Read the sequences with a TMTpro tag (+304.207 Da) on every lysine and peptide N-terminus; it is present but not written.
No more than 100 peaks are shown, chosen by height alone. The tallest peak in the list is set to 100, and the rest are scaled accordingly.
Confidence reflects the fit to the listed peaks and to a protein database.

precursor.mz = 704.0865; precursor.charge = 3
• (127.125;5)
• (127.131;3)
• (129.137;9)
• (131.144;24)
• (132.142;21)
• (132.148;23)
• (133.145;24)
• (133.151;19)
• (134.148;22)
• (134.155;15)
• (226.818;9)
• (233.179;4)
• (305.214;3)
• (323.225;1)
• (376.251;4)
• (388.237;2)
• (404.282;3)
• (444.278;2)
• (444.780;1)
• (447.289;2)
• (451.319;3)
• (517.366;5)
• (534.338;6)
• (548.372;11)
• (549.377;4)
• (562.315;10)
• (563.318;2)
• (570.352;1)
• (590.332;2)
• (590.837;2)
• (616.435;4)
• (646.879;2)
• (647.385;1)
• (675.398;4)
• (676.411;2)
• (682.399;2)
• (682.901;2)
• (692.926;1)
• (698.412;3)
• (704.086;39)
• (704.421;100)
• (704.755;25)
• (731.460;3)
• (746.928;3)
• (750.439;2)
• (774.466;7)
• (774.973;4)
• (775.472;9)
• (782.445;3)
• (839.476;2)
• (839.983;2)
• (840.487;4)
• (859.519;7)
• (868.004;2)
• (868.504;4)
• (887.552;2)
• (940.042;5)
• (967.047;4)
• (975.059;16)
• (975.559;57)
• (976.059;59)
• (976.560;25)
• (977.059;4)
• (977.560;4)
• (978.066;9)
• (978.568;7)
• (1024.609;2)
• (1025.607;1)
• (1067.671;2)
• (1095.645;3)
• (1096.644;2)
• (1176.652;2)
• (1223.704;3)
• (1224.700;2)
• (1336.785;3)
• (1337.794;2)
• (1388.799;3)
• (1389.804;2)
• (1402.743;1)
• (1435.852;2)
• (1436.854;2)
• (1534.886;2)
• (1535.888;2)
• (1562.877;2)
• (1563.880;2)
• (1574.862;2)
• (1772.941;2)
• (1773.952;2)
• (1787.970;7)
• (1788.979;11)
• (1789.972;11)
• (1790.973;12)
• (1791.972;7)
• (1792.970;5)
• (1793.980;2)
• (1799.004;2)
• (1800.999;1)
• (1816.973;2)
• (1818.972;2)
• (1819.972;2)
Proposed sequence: not identified
Neutral mass: 2109.238 Da

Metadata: The digest was prepared with trypsin. Mass spectrometer used: Orbitrap Fusion Lumos.